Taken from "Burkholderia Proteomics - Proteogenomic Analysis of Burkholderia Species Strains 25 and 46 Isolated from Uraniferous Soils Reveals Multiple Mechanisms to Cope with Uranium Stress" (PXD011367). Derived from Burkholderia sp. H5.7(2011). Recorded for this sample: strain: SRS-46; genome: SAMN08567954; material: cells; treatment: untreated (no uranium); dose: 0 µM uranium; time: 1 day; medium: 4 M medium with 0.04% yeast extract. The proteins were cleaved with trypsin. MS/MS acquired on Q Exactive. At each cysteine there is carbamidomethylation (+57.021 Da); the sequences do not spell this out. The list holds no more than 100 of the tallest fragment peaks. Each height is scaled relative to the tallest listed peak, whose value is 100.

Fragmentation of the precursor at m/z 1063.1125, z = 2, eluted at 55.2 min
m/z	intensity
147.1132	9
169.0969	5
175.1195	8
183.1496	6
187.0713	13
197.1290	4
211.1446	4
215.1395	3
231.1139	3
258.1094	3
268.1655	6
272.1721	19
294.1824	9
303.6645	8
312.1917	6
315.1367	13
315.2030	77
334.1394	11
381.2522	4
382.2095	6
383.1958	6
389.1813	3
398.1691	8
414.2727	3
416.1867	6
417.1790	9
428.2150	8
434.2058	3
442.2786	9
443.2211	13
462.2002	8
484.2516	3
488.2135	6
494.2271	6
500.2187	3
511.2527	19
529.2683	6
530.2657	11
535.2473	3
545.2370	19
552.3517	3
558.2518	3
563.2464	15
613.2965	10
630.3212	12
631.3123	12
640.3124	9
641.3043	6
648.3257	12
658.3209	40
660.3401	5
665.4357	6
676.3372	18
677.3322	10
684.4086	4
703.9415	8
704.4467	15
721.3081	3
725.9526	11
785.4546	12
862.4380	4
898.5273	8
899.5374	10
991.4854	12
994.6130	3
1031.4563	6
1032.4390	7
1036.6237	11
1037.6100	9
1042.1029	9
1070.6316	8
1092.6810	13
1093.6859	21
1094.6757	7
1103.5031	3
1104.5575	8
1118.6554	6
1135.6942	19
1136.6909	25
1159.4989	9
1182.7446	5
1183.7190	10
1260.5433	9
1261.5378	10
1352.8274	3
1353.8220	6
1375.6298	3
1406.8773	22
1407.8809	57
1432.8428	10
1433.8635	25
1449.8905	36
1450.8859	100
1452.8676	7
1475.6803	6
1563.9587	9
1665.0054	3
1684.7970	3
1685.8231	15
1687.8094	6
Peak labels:
mz,ion
147.11,y1
315.20,y3
414.27,y4
684.41,y7
785.45,y8
898.53,y9
1352.83,y13
1449.89,y14
462.20,b5
563.25,b6
676.34,b7
1432.84,y14-NH3
545.24,b6-H2O
658.32,b7-H2O
434.21,a5
258.11,internal AGE
268.17,internal LPG
294.18,internal TLP-H2O
312.19,internal TLP
334.14,internal GEF
381.25,internal LPGL
552.35,internal PGLLK[Carbamyl]
665.44,internal PGLLK[Carbamyl]I
Candidates, best first:
1) GAGEFTLPGLLK[Carbamyl]ITAQAVPAK | 0.90
PTMs: carbamylation on K12
Elemental formula: C97H161N25O28
Calculated monoisotopic mass: 2124.1943 Da
Error: +7.6 ppm
Matched intensity: 28%
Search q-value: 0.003